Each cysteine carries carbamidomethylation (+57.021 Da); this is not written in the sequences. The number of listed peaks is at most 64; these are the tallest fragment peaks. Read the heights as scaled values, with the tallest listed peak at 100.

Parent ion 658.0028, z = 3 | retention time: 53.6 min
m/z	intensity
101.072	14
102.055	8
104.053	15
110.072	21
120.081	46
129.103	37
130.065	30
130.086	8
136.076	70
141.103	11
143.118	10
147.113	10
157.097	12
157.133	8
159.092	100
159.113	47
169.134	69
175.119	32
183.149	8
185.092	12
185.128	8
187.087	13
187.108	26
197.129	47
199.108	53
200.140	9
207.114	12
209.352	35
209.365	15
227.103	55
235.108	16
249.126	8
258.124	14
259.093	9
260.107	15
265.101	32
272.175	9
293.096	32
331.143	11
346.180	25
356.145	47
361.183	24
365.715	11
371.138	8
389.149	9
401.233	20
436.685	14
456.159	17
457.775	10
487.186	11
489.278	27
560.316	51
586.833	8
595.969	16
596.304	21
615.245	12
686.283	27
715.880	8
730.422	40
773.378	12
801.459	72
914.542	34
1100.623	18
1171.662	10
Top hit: VSPEEMQAWLAAVAKGER - almost certain, 99%
Modified residues: none
Precursor mass error: -0.9 ppm
Cleavages seen: 11 of 17
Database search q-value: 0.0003
Measured neutral mass: 1970.987 Da
Order not shown by the fragments: V1-S2, P3-E5, M6-Q7, A12-V13, G16-E17
Fragment assignments:
101.072	14	imm(Q)
102.055	8	imm(E)
104.053	15	imm(M)
110.072	21	?
120.081	46	?
129.103	37	?
130.065	30	?
130.086	8	?
136.076	70	?
141.103	11	?
143.118	10	?
147.113	10	?
157.097	12	?
157.133	8	?
159.092	100	imm(W)
159.113	47	a2+
169.134	69	?
175.119	32	y1+
183.149	8	?
185.092	12	?
185.128	8	?
187.087	13	?
187.108	26	b2+
197.129	47	?
199.108	53	?
200.140	9	?
207.114	12	?
209.352	35	?
209.365	15	?
227.103	55	?
235.108	16	?
249.126	8	?
258.124	14	?
259.093	9	?
260.107	15	?
265.101	32	?
272.175	9	?
293.096	32	?
331.143	11	int. MQA
346.180	25	?
356.145	47	int. PEE
361.183	24	y3+
365.715	11	y7++
371.138	8	int. EMQ-H2O
389.149	9	int. EMQ
401.233	20	y8++
436.685	14	?
456.159	17	?
457.775	10	y9++
487.186	11	int. PEEM
489.278	27	y4+
560.316	51	y5+
586.833	8	?
595.969	16	y16+++
596.304	21	y16+++ M+1
615.245	12	int. PEEMQ
686.283	27	int. PEEMQA
715.880	8	y13++
730.422	40	y7+
773.378	12	?
801.459	72	y8+
914.542	34	y9+
1100.623	18	y10+
1171.662	10	y11+

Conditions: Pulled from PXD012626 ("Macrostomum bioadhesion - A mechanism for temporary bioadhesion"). Organism: Macrostomum lignano. Sample details: strain: DV1. Proteins were digested with trypsin. The instrument in this experiment was Q Exactive; ions were fragmented by HCD.